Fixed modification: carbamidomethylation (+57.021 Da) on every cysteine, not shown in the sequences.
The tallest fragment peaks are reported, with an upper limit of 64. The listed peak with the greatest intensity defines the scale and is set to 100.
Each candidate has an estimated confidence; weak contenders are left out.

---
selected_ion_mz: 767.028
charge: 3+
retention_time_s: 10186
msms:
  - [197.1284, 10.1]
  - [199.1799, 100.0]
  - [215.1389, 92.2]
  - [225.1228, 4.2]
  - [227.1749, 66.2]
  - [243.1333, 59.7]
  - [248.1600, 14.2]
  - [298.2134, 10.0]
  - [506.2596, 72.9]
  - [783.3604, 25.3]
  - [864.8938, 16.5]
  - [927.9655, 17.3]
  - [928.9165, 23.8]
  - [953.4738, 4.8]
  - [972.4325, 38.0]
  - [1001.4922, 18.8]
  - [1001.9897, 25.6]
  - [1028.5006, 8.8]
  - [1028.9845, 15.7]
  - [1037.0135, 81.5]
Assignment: ELLSGAYTMDQHFQTAPFDK
Estimated probability: 90%
Runners-up: none in contention
Cleavages seen: 7 of 19 | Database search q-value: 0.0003 | Measured neutral mass: 2298.062 Da
Marked peaks:
506.2596  y4
953.4738  y8
783.3604  y13(2+)
864.8938  y14(2+)
928.9165  y16(2+)
972.4325  y17(2+)
1028.9845  y18(2+)
243.1333  b2
225.1228  b2-H2O
215.1389  a2
199.1799  internal LL-CO
227.1749  internal LL

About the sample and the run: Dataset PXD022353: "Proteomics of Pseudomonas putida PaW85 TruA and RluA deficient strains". Sample species: Pseudomonas putida KT2440. Digestion was done with trypsin. The measurements were made on LTQ Orbitrap XL.